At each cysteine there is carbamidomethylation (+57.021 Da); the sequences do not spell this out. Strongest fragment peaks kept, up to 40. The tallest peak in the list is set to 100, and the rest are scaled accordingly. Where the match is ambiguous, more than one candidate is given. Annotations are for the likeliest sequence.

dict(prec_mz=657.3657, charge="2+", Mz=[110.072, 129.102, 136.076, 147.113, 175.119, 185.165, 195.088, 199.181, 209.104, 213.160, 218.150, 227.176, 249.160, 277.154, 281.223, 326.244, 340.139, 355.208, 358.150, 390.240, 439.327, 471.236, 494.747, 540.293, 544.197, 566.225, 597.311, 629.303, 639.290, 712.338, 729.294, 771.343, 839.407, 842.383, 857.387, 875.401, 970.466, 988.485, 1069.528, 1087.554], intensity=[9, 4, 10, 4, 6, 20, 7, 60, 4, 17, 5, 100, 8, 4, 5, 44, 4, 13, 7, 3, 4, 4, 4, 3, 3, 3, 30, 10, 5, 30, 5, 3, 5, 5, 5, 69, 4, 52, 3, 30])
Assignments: 147.113 is y1+, 218.150 is y2+, 355.208 is y3+, 540.293 is y5+, 597.311 is y6+, 712.338 is y7+, 875.401 is y8+, 988.485 is y9+, 494.747 is y9++, 1087.554 is y10+, 227.176 is b2+, 326.244 is b3+, 439.327 is b4+, 129.102 is y1-H2O+, 857.387 is y8-H2O+, 970.466 is y9-H2O+, 199.181 is a2+, 185.165 is int LV-CO, 209.104 is int HA, 213.160 is int LV, 249.160 is int LY-CO, 277.154 is int LY, 110.072 is H immonium, 136.076 is Y immonium
Hits:
1. LLVLYDGGQHAK | 0.99
Theoretical neutral mass: 1312.7139 Da
Precursor mass error: +2.2 ppm
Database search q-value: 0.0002
Precursor neutral mass: 1312.717 Da
Termini: one end was not made by the enzyme

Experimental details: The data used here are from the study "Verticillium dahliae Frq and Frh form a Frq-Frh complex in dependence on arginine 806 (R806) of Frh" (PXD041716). The biological material was derived from Verticillium dahliae JR2. Experimental condition: strain: JR2; material: mycelium; medium: simulated xylem medium; time: 2 days; extract: GFP pull-down eluate. The protease used was trypsin. Measurements were performed with Q Exactive HF as the instrument. Fragment m/z values are singly charged equivalents where a charge could be assigned, and as recorded otherwise.